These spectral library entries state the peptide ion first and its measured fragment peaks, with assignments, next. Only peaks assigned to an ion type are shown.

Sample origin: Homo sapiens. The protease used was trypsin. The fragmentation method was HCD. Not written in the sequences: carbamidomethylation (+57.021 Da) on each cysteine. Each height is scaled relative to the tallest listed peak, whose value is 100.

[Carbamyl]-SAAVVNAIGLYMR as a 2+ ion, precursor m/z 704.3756
104.05:5.6% = imm. M,
115.09:3.4% = int. AA-CO,
136.08:11.0% = imm. Y,
143.08:2.3% = int. AA,
143.12:4.1% = int. AV-CO,
158.09:2.4% = y1-NH3,
171.11:3.9% = int. AV,
175.12:14.2% = y1,
184.07:32.6% = b2-H2O,
186.09:2.5% = int. NA,
186.12:2.8% = int. VN-CO,
202.08:28.1% = b2,
214.12:2.7% = int. VN,
242.15:4.9% = int. AAV,
245.12:9.5% = a3,
273.12:100.0% = b3,
285.16:3.4% = int. VNA,
289.13:2.6% = y2-NH3,
299.17:2.3% = int. NAI,
306.16:5.7% = y2,
372.19:41.3% = b4,
469.22:11.9% = y3,
471.26:8.3% = b5,
582.31:10.7% = y4,
639.33:34.0% = y5,
656.34:17.5% = b7,
752.41:20.5% = y6,
823.45:14.0% = y7,
920.47:3.5% = y8-NH3,
937.49:44.0% = y8,
1019.53:5.1% = y9-NH3,
1036.56:55.2% = y9,
1135.63:15.0% = y10
Match probability: 0.99